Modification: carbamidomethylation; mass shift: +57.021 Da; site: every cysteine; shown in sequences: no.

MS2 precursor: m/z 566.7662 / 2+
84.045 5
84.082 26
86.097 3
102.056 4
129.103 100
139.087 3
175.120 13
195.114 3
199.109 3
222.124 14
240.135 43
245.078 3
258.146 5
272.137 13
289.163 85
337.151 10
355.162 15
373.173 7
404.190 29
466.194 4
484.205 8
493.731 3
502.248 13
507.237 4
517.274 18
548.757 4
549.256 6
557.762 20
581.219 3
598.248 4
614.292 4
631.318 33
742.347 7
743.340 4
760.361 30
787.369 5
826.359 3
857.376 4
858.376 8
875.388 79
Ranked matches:
#1 EKDENIDNR: 99%
Mods: none; Elemental formula: C44H73N15O20; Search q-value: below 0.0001; Order not shown by the fragments: none
Peak annotations:
84.045 5 immonium E-H2O
84.082 26 immonium K-NH3
86.097 3 immonium L/I
102.056 4 a1
129.103 100 n/a
139.087 3 n/a
175.120 13 y1
195.114 3 n/a
199.109 3 n/a
222.124 14 n/a
240.135 43 b2-H2O
245.078 3 DE internal
258.146 5 b2
272.137 13 y2-NH3
289.163 85 y2
337.151 10 n/a
355.162 15 b3-H2O
373.173 7 b3
404.190 29 y3
466.194 4 n/a
484.205 8 b4-H2O
493.731 3 y8-NH3^2+
502.248 13 y8^2+
507.237 4 n/a
517.274 18 y4
548.757 4 n/a
549.256 6 n/a
557.762 20 precursor-H2O^2+
581.219 3 n/a
598.248 4 b5-H2O
614.292 4 y5-NH3
631.318 33 y5
742.347 7 y6-H2O
743.340 4 y6-NH3
760.361 30 y6
787.369 5 n/a
826.359 3 b7-H2O
857.376 4 y7-H2O
858.376 8 n/a
875.388 79 y7

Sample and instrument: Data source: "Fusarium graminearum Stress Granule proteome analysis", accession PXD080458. Taxon: Fusarium graminearum. Sample details: extract: stress granule-enriched fraction. For digestion, trypsin was used. Analysis was carried out on Q Exactive.